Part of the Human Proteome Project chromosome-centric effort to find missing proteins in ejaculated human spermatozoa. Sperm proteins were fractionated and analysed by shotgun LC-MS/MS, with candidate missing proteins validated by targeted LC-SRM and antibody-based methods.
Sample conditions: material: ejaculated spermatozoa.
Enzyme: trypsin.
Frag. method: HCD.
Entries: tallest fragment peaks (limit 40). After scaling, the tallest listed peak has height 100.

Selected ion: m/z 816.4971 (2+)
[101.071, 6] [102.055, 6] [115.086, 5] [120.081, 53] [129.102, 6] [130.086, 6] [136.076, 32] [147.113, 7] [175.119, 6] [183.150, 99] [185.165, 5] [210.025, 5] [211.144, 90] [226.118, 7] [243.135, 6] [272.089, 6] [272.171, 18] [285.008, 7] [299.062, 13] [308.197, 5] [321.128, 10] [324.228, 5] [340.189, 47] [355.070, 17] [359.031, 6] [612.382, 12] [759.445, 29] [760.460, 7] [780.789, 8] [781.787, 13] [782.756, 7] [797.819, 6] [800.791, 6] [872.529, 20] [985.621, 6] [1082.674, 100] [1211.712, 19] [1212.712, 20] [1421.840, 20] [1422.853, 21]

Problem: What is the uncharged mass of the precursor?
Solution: 1630.980 Da, the result of (m/z minus 1.00728) times 2.

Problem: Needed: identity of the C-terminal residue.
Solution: Arginine, R.

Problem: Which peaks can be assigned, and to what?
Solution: {"1082.67": "y9", "183.15": "a2", "211.14": "b2", "120.08": "Imm-F", "340.19": "PLE internal", "759.45": "y6", "1422.85": "y12 iso1", "1421.84": "y12", "1212.71": "y10 iso1", "872.53": "y7", "1211.71": "y10", "272.17": "y2", "612.38": "y5", "760.46": "b7", "175.12": "y1", "102.06": "Imm-E", "243.14": "LE internal", "985.62": "y8", "101.07": "Imm-Q", "324.23": "LPL internal", "308.20": "b3"}

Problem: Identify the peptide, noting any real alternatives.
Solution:
1) PLPLEPLLFLQVPR (confidence 0.99)

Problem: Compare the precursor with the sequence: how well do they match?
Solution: -0.9 ppm, based on a calculated m/z of 816.4978.

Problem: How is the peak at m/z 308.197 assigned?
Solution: m/z 308.197 corresponds to b3, i.e. the first 3 residues (PLP), charge 1+.

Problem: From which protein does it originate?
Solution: Testis-expressed protein 47 (TEX47, Q8TBZ9), residues 14 to 27.